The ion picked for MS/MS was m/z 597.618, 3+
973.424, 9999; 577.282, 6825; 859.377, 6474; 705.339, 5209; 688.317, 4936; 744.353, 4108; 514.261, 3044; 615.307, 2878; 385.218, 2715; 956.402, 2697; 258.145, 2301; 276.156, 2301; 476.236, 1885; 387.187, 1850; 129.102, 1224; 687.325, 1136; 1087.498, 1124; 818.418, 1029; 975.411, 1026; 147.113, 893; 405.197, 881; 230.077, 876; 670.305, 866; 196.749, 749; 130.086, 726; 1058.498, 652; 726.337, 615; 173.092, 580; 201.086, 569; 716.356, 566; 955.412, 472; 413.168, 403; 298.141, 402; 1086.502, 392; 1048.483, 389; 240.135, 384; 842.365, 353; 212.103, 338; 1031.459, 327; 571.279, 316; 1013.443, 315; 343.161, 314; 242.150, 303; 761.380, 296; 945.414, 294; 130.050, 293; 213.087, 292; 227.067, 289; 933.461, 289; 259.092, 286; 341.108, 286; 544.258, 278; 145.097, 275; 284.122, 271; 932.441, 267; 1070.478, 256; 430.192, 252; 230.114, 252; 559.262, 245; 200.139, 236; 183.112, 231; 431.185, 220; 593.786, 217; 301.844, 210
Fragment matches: 147.113 -> y1 +K, 276.156 -> y2 +E, 405.197 -> y3 +E, 476.236 -> y4 +A, 577.282 -> y5 +T, 705.339 -> y6 +Q, 818.418 -> y7 +L, 385.218 -> b3 +RLD, 514.261 -> b4 +E, 615.307 -> b5 +T, 744.353 -> b6 +E, 859.377 -> b7 +D, 430.192 -> b7(2+), 973.424 -> b8 +N, 1086.502 -> b9 +L, 129.102 -> y1-H2O, 130.086 -> y1-NH3, 258.145 -> y2-H2O, 387.187 -> y3-H2O, 687.325 -> y6-H2O, 688.317 -> y6-NH3, 726.337 -> b6-H2O, 955.412 -> b8-H2O, 956.402 -> b8-NH3, 716.356 -> a6, 145.097 -> internal TA-CO, 173.092 -> internal TA, 201.086 -> internal AE, 212.103 -> internal QT-H2O, 230.077 -> internal DN, 230.114 -> internal QT, 242.150 -> internal LQ, 259.092 -> internal EE, 343.161 -> internal DNL
Rank 1: RLDETEDNLQTAEEK
Certainty: 99%
Lower-ranked matches: none found
Formula: C72H119N21O32 | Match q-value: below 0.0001 | Source protein: MEI5 protein (SMACR_08410, A0A8S8ZLR3) | Organism: Sordaria macrospora | Stretches of unproven order: R1-D3

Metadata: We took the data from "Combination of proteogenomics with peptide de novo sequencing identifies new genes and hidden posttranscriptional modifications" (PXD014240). Sampled organism(s): Sordaria macrospora. Experimental condition: strain: R19027 (wild type); genotype: wild type; genome: PRJNA391581; material: mycelium; time: 7 days; medium: BMM liquid medium; method: trypsin digestion, pH 8. Proteins were proteolysed with trypsin.